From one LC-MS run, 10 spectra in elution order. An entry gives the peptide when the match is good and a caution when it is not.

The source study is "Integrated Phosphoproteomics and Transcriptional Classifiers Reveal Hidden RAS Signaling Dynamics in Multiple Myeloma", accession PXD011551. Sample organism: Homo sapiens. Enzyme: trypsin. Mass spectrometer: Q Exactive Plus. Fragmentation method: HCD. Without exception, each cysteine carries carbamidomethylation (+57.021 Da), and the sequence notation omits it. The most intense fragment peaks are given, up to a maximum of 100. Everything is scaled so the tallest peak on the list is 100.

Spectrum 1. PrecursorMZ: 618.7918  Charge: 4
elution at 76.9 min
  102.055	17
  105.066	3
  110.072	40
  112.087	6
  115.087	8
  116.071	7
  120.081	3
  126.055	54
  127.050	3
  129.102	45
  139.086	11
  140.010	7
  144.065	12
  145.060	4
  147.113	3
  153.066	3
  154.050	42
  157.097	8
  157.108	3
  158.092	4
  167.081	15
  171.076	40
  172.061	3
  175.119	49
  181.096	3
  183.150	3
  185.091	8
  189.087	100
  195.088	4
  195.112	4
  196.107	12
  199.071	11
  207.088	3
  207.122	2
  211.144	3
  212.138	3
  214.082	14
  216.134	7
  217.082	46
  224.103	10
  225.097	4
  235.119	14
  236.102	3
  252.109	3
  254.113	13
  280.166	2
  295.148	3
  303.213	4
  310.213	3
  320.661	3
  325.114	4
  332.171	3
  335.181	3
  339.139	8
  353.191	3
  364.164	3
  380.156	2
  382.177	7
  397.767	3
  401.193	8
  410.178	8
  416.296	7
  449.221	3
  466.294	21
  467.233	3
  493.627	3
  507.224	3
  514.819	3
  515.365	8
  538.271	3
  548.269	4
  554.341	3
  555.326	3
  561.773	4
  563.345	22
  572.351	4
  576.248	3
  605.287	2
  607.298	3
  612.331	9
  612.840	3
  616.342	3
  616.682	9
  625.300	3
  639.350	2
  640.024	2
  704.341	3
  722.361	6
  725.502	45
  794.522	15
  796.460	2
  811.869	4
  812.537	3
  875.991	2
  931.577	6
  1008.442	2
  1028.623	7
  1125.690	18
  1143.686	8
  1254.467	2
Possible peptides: {"SESGS[+79.9663]PSAGGHSKPPHS[+79.9663]PLVLKR": "70%", "SESGSPS[+79.9663]AGGHSKPPHS[+79.9663]PLVLKR": "10%", "SES[+79.9663]GSPSAGGHSKPPHS[+79.9663]PLVLKR": "10%"}
Interpreted peaks, assuming the first: imm. E at 102.055 | imm. H at 110.072 | imm. R-NH3 at 112.087 | internal-SG-H2O at 127.050 | internal-SG at 145.060 | internal-PS-CO at 157.097 | y1-H2O at 157.108 | y1-NH3 at 158.092 | internal-PS-H2O at 167.081 | y1 at 175.119 | internal-PL-CO at 183.150 | internal-PS at 185.091 | a2 at 189.087 | internal-GH at 195.088 | internal-PP at 195.112 | b2-H2O at 199.071 | internal-HS-H2O at 207.088 | internal-PH-CO at 207.122 | internal-PL at 211.144 | internal-SK at 216.134 | b2 at 217.082 | internal-HS at 225.097 | internal-PH at 235.119 | internal-GGH at 252.109 | y2 at 303.213 | internal-PLV at 310.213 | internal-PPH at 332.171 | internal-HSK-H2O at 335.181 | internal-GGHS at 339.139 | internal-HSK at 353.191 | y7-H3PO4(2+) at 397.767 | y3 at 416.296 | y8-H3PO4(2+) at 466.294 | y9-H3PO4(2+) at 514.819 | y4 at 515.365 | y10-H3PO4(2+) at 563.345 | y10(2+) at 612.331 | y6 at 725.502 | y7-H3PO4 at 794.522 | y15-H3PO4(2+) at 796.460 | y8-H3PO4 at 931.577 | y10-H3PO4 at 1125.690

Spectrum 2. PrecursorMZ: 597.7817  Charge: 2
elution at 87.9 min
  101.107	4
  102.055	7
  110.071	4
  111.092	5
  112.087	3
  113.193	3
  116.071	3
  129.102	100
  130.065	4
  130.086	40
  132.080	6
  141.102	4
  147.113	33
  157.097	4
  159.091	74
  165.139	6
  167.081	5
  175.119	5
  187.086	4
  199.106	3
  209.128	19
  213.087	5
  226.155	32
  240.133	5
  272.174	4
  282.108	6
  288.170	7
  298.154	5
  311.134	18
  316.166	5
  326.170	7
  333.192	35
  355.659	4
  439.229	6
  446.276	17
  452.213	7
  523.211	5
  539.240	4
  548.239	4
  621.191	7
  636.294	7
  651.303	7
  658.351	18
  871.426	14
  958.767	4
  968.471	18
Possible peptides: {"KPSGS[+79.9663]PDLWK": "60%", "KPS[+79.9663]GSPDLWK": "35%"}
Interpreted peaks, assuming the first: a1 at 101.107 | y1-H2O at 129.102 | y1-NH3 at 130.086 | y1 at 147.113 | imm. W at 159.091 | b2-NH3 at 209.128 | internal-PD at 213.087 | b2 at 226.155 | y2-NH3 at 316.166 | internal-PDL at 326.170 | y2 at 333.192 | b5-H3PO4 at 439.229 | y3 at 446.276 | internal-PSGS[+79.9663]PD at 621.191 | b7-H3PO4 at 651.303 | y5 at 658.351 | y8-H3PO4 at 871.426

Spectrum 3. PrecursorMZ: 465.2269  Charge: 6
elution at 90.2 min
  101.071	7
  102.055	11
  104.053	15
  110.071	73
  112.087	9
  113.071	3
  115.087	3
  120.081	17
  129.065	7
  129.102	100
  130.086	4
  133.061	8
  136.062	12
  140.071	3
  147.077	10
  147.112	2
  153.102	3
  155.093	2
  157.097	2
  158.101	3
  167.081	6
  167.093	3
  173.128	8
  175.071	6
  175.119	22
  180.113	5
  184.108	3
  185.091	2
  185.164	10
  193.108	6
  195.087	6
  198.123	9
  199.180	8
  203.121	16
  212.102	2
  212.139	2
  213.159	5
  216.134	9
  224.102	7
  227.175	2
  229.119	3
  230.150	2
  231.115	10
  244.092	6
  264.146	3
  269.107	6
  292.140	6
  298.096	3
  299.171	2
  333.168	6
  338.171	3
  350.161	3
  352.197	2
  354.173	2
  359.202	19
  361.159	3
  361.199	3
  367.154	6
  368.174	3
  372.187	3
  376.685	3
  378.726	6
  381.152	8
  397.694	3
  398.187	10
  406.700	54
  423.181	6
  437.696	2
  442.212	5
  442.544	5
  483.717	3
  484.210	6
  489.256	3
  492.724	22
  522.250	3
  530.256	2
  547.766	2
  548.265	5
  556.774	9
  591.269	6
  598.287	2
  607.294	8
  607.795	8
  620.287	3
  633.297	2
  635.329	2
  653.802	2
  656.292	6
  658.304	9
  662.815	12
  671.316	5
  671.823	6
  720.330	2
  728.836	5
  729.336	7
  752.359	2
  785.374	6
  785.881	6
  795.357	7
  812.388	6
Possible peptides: {"ISSKS[+79.9663]PGHMVILDQTKGDHCRPSR": "60%", "IS[+79.9663]SKSPGHMVILDQTKGDHCRPSR": "15%", "ISS[+79.9663]KSPGHMVILDQTKGDHCRPSR": "15%"}
Interpreted peaks, assuming the first: imm. Q at 101.071 | imm. M at 104.053 | imm. H at 110.071 | imm. R-NH3 at 112.087 | internal-SS-CO at 147.077 | internal-PS-CO at 157.097 | internal-PS-H2O at 167.081 | internal-GH-CO at 167.093 | a2 at 173.128 | internal-SS at 175.071 | y1 at 175.119 | internal-PS at 185.091 | internal-VI-CO at 185.164 | internal-GH at 195.087 | internal-SK-H2O at 198.123 | internal-IL-CO at 199.180 | internal-MV-CO at 203.121 | internal-TK-H2O at 212.139 | internal-VI at 213.159 | internal-SK at 216.134 | internal-IL at 227.175 | internal-LD at 229.119 | internal-TK at 230.150 | internal-MV at 231.115 | internal-DQ at 244.092 | internal-HM at 269.107 | internal-PGH at 292.140 | internal-HC at 298.096 | y5(2+) at 338.171 | y3 at 359.202 | internal-HMV at 368.174 | y6-H2O(2+) at 397.694 | y6-NH3(2+) at 398.187 | y6(2+) at 406.700 | internal-PGHM at 423.181 | b8(2+) at 437.696 | y8-H2O(2+) at 483.717 | y8-NH3(2+) at 484.210 | y8(2+) at 492.724 | internal-PGHMV at 522.250 | y9-H2O(2+) at 547.766 | y9(2+) at 556.774 | y10-H2O(2+) at 598.287 | y10(2+) at 607.294 | y10(2+) 13C at 607.795 | internal-PGHMVI at 635.329 | y5-NH3 at 658.304 | y11-NH3(2+) at 662.815 | y11(2+) at 671.316 | y11(2+) 13C at 671.823 | y12-NH3(2+) at 720.330 | y12(2+) at 728.836 | y12(2+) 13C at 729.336 | y13(2+) at 785.374 | y13(2+) 13C at 785.881 | y6-NH3 at 795.357 | y6 at 812.388

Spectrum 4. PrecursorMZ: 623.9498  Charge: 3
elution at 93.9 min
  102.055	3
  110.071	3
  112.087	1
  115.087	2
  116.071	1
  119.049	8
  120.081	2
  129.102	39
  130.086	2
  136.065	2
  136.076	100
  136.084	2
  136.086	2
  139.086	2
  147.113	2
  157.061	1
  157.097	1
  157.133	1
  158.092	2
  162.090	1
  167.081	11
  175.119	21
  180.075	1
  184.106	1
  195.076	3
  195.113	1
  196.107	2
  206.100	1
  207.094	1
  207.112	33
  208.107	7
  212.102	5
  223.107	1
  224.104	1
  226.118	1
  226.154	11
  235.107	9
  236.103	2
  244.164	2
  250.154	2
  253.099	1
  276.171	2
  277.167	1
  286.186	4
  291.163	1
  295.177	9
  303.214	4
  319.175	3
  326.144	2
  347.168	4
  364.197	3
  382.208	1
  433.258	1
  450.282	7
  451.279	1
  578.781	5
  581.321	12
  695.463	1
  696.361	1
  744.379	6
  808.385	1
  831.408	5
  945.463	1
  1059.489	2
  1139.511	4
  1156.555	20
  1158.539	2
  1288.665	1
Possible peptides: {"YASS[+79.9663]PKPNNSYMFKR": "80%", "YAS[+79.9663]SPKPNNSYMFKR": "20%"}
Interpreted peaks, assuming the first: imm. R-NH3 at 112.087 | imm. F at 120.081 | imm. Y at 136.076 | y1-NH3 at 158.092 | y1 at 175.119 | internal-PN-CO at 184.106 | a2 at 207.112 | internal-PN at 212.102 | internal-PK at 226.154 | b2 at 235.107 | internal-FK at 276.171 | y2-NH3 at 286.186 | y4(2+) at 291.163 | y2 at 303.214 | internal-PNN at 326.144 | y3-NH3 at 433.258 | y3 at 450.282 | y9(2+) at 578.781 | y4 at 581.321 | y5 at 744.379 | y6 at 831.408 | y7 at 945.463 | y8 at 1059.489 | y9 at 1156.555

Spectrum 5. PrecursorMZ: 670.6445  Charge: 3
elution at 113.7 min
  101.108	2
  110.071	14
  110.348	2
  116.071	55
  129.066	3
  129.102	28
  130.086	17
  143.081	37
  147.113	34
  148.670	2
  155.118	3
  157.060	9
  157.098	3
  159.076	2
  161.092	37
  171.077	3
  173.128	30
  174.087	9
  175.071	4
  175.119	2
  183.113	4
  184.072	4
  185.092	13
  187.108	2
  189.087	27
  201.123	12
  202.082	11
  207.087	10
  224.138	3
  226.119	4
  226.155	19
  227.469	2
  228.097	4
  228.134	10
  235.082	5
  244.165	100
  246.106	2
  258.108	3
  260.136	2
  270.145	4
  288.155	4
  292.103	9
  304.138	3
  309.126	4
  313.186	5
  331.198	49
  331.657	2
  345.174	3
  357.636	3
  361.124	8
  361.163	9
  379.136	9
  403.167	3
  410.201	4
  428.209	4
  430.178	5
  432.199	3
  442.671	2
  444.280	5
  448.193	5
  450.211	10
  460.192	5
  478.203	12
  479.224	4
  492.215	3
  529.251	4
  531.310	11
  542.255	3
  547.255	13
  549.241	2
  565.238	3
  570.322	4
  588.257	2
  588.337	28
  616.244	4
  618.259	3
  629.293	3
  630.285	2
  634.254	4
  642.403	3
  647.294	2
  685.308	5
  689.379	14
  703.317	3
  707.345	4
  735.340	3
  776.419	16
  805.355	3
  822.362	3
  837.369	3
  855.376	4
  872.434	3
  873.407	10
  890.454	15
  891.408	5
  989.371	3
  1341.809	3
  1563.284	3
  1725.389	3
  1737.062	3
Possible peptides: {"STPSHGSVS[+79.9663]SLNSTGSLSPK": "40%", "STPSHGSVSS[+79.9663]LNSTGSLSPK": "25%", "STPSHGS[+79.9663]VSSLNSTGSLSPK": "20%", "STPS[+79.9663]HGSVSSLNSTGSLSPK": "10%"}
Interpreted peaks, assuming the first: imm. K at 101.108 | imm. H at 110.071 | y1-H2O at 129.102 | y1-NH3 at 130.086 | y1 at 147.113 | y3-H2O(2+) at 157.098 | internal-TG at 159.076 | a2 at 161.092 | b2-H2O at 171.077 | internal-SL-CO at 173.128 | internal-NS-CO at 174.087 | internal-SL-H2O at 183.113 | internal-NS-H2O at 184.072 | internal-PS at 185.092 | internal-SV at 187.108 | b2 at 189.087 | internal-SL at 201.123 | internal-NS at 202.082 | y2-H2O at 226.155 | internal-LN at 228.134 | y2 at 244.165 | internal-SLS-H2O at 270.145 | internal-SLS at 288.155 | y3-H2O at 313.186 | y3 at 331.198 | y4 at 444.280 | b5-H2O at 492.215 | y5 at 531.310 | b6-H2O at 549.241 | y6-H2O at 570.322 | y6 at 588.337 | y12(2+) at 629.293 | y7 at 689.379 | b8-H2O at 735.340 | y8 at 776.419 | b9-H3PO4 at 822.362 | y9-H2O at 872.434 | y9 at 890.454 | b10-H2O at 989.371

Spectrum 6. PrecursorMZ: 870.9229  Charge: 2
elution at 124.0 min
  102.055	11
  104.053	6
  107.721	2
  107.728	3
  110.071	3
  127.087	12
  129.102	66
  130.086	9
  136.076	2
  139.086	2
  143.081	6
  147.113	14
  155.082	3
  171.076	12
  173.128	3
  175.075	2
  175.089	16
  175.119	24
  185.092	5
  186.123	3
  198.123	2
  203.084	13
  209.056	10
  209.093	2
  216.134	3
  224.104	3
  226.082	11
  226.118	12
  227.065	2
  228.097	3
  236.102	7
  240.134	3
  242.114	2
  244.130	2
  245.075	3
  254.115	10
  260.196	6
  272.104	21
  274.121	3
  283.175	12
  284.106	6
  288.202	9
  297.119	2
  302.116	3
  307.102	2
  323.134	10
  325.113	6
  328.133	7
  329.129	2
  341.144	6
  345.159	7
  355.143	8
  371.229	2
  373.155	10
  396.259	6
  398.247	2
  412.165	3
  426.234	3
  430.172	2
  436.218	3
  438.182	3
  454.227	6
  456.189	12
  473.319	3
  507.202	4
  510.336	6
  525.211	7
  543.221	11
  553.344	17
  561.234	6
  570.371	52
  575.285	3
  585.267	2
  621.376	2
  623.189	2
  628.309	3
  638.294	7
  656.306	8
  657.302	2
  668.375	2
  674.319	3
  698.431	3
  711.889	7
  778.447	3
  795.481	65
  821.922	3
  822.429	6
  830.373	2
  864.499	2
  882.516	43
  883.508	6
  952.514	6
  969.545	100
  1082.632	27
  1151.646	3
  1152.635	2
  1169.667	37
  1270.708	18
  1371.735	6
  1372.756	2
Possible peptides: {"AMS[+79.9663]TTSISSPQPGKLR": "98%"}
Mods: phosphorylation on S3
Bonds covered: 12 of 15
Interpreted peaks: imm. M at 104.053 | internal-PG-CO at 127.087 | internal-PG at 155.082 | a2 at 175.089 | y1 at 175.119 | internal-SP at 185.092 | internal-GK at 186.123 | internal-PQ-CO at 198.123 | b2 at 203.084 | internal-PQ at 226.118 | b3-H3PO4 at 272.104 | internal-PGK at 283.175 | y2 at 288.202 | b4-H3PO4 at 373.155 | internal-PGKL at 396.259 | y4 at 473.319 | y5-NH3 at 553.344 | b6-H3PO4 at 561.234 | y5 at 570.371 | b7-H3PO4 at 674.319 | y6 at 698.431 | y7 at 795.481 | y8-H2O at 864.499 | y8 at 882.516 | y9-NH3 at 952.514 | y9 at 969.545 | y10 at 1082.632 | y11-H2O at 1151.646 | y11-NH3 at 1152.635 | y11 at 1169.667 | y12 at 1270.708

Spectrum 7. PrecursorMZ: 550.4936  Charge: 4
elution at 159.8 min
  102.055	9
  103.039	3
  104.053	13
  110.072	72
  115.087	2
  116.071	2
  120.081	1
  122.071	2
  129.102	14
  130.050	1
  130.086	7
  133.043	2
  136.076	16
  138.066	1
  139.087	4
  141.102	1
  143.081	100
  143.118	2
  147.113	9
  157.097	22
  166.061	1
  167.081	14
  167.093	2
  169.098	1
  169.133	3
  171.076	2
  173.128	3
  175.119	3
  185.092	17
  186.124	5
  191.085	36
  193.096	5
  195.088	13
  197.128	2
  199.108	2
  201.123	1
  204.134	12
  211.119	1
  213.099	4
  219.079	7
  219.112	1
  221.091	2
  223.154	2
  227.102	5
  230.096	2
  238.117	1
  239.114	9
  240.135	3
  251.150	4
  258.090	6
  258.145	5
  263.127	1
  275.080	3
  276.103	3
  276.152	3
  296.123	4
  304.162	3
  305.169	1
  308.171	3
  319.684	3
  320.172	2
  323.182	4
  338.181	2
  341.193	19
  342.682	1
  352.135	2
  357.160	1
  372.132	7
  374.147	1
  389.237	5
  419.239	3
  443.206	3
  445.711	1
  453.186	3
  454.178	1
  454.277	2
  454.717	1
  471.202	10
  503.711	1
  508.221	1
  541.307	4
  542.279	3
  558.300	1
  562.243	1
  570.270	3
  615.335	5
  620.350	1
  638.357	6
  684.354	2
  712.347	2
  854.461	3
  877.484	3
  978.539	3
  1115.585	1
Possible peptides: {"SMPSMGYMTHTVS[+79.9663]APSLHGK": "80%", "SMPSMGYMTHT[+79.9663]VSAPSLHGK": "15%"}
Interpreted peaks, assuming the first: imm. M at 104.053 | imm. H at 110.072 | y1-H2O at 129.102 | y1-NH3 at 130.086 | imm. Y at 136.076 | y1 at 147.113 | y2-H2O at 186.124 | a2 at 191.085 | y2 at 204.134 | b2 at 219.079 | internal-SMG-H2O at 258.090 | internal-SMG at 276.103 | internal-LHG at 308.171 | y6(2+) at 319.684 | internal-HTV-H2O at 320.172 | y3-H2O at 323.182 | internal-HTV at 338.181 | y3 at 341.193 | y4 at 454.277 | internal-MTHT at 471.202 | y5 at 541.307 | y11-H3PO4(2+) at 558.300 | y6-H2O at 620.350 | y6 at 638.357 | y9-H3PO4 at 877.484 | y10-H3PO4 at 978.539 | y11-H3PO4 at 1115.585

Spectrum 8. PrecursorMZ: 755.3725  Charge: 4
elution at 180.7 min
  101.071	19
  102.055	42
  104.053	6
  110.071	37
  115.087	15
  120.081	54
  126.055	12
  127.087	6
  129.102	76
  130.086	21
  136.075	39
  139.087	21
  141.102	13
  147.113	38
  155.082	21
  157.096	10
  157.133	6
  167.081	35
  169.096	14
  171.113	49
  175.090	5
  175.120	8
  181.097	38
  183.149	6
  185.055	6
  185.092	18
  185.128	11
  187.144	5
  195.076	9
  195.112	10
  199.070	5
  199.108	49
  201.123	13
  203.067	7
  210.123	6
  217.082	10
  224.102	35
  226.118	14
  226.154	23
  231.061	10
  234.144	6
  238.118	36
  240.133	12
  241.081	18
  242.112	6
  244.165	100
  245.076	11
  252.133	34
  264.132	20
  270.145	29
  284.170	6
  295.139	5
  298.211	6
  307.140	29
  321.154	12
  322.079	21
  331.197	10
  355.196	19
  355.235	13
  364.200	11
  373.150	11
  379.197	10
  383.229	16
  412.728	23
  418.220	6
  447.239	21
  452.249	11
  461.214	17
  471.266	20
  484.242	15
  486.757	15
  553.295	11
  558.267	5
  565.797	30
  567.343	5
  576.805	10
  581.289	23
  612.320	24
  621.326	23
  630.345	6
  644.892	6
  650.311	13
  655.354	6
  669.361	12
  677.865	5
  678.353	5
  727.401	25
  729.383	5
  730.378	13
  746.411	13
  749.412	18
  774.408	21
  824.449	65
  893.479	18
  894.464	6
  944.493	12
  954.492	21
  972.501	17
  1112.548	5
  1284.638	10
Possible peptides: {"RKADTTTPTPTAILAPGS[+79.9663]PAS[+79.9663]PPGSLEPK": "80%", "RKADTTTPTPT[+79.9663]AILAPGSPAS[+79.9663]PPGSLEPK": "5%"}
Interpreted peaks, assuming the first: imm. E at 102.055 | y1-H2O at 129.102 | y1-NH3 at 130.086 | y1 at 147.113 | internal-PGS-H2O at 224.102 | internal-APG at 226.118 | y2-H2O at 226.154 | internal-PGS at 242.112 | y2 at 244.165 | internal-PPG at 252.133 | internal-PTA at 270.145 | internal-AIL at 298.211 | internal-PGS[+79.9663] at 322.079 | y3-H2O at 355.196 | y7(2+) at 364.200 | b7-NH3(2+) at 379.197 | internal-PTAI at 383.229 | y8(2+) at 412.728 | y9-H3PO4(2+) at 447.239 | b13(3+) at 452.249 | b4 at 471.266 | internal-PGSLE at 484.242 | b9(2+) at 486.757 | b11-H2O(2+) at 576.805 | internal-PPGSLE at 581.289 | b12-H2O(2+) at 612.320 | b12(2+) at 621.326 | y6 at 630.345 | b6-H2O at 655.354 | b13-NH3(2+) at 669.361 | b13(2+) at 677.865 | y7 at 727.401 | a7 at 746.411 | b7 at 774.408 | y8 at 824.449 | b9-H2O at 954.492 | b9 at 972.501

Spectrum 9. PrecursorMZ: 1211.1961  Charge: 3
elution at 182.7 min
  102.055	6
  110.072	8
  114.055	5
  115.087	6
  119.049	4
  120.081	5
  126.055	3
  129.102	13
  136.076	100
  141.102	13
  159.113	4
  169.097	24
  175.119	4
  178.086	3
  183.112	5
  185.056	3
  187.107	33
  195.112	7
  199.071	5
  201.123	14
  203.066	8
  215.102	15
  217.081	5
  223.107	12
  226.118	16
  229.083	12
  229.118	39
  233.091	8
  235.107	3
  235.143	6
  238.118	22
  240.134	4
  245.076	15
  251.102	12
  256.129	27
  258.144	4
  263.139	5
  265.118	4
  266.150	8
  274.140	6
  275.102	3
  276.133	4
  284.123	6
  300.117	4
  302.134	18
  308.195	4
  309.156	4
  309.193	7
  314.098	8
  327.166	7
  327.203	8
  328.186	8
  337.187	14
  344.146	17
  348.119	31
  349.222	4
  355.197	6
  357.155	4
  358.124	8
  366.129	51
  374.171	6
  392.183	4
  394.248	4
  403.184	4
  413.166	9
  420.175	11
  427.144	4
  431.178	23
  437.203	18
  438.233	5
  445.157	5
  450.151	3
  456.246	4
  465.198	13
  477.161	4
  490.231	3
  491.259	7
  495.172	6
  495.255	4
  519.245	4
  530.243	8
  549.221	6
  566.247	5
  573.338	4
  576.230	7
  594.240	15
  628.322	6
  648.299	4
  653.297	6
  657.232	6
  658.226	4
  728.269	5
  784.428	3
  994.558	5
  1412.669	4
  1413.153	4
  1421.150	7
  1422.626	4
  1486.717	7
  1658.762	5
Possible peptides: {"YSDVEVPASVTGYSFASDGDSGTCSPLRHS[+79.9663]FQK": "90%"}
Mods: phosphorylation on S30
Bonds covered: 4 of 32
Interpreted peaks: imm. E at 102.055 | imm. H at 110.072 | imm. F at 120.081 | y1-H2O at 129.102 | imm. Y at 136.076 | a2 at 223.107 | b2-H2O at 233.091 | internal-PAS-H2O at 238.118 | b2 at 251.102 | internal-PAS at 256.129 | y2-NH3 at 258.144 | internal-SDV-H2O at 284.123 | internal-SDV at 302.134 | internal-VEV at 328.186 | internal-DVE at 344.146 | b3-H2O at 348.119 | internal-VPAS at 355.197 | b3 at 366.129 | internal-SDVE at 431.178 | a4 at 437.203 | internal-PASVT at 456.246 | b4 at 465.198 | y4-H3PO4 at 491.259 | a5 at 566.247 | b5-H2O at 576.230 | b5 at 594.240 | y5-H3PO4 at 628.322 | y6-H3PO4 at 784.428 | y8-H3PO4 at 994.558 | y27-H3PO4(2+) at 1421.150 | y11-H2O at 1422.626 | y13-H3PO4 at 1486.717 | y15-H3PO4 at 1658.762

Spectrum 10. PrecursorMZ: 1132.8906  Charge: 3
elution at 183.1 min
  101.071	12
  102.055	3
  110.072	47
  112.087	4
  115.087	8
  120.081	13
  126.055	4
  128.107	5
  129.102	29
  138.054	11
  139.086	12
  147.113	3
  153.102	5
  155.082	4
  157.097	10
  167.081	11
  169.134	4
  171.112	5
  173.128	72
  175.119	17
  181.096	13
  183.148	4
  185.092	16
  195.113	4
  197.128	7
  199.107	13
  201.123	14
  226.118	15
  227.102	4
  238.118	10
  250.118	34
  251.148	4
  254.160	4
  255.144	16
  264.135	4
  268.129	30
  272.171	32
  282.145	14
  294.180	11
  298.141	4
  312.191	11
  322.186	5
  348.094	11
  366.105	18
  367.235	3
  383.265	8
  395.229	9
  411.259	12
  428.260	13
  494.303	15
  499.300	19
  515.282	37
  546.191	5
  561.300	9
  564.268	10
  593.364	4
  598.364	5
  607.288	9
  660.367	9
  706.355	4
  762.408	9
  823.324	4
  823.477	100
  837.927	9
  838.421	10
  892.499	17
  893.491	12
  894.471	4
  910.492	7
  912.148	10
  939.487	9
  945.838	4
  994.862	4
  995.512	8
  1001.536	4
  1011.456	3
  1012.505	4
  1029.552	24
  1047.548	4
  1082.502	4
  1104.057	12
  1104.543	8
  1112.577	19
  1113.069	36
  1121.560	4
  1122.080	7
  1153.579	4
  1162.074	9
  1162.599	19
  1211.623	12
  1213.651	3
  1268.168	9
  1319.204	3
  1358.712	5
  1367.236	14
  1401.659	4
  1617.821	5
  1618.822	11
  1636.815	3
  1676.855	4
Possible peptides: {"TVPST[+79.9663]PTLVVPHRTDGFAEAIHS[+79.9663]PQVAGVPR": "65%", "TVPS[+79.9663]TPTLVVPHRTDGFAEAIHS[+79.9663]PQVAGVPR": "30%"}
Interpreted peaks, assuming the first: imm. Q at 101.071 | imm. E at 102.055 | imm. H at 110.072 | imm. R-NH3 at 112.087 | imm. F at 120.081 | internal-GV-CO at 129.102 | internal-GV at 157.097 | internal-PS-H2O at 167.081 | internal-VP-CO at 169.134 | internal-VA at 171.112 | a2 at 173.128 | y1 at 175.119 | internal-PT-H2O at 181.096 | internal-PS at 185.092 | internal-VP at 197.128 | internal-PT at 199.107 | b2 at 201.123 | internal-PQ at 226.118 | internal-IH at 251.148 | y2-H2O at 254.160 | y2-NH3 at 255.144 | y2 at 272.171 | internal-PTL-H2O at 294.180 | internal-PTL at 312.191 | internal-AIH at 322.186 | internal-PST[+79.9663]-H2O at 348.094 | internal-PST[+79.9663] at 366.105 | internal-PTLV at 411.259 | y4 at 428.260 | y5 at 499.300 | y10-H3PO4(2+) at 515.282 | y10(2+) at 564.268 | y6 at 598.364 | y8 at 823.477 | y9-H3PO4 at 892.499 | b17-H3PO4(2+) at 894.471 | y19-H3PO4(2+) at 995.512 | y10-H3PO4 at 1029.552 | y21-H3PO4(2+) at 1112.577 | y21-H3PO4(2+) 13C at 1113.069 | y23-H3PO4(2+) at 1211.623 | y24-H3PO4(2+) at 1268.168 | y26-H3PO4(2+) at 1367.236 | y16-H3PO4 at 1617.821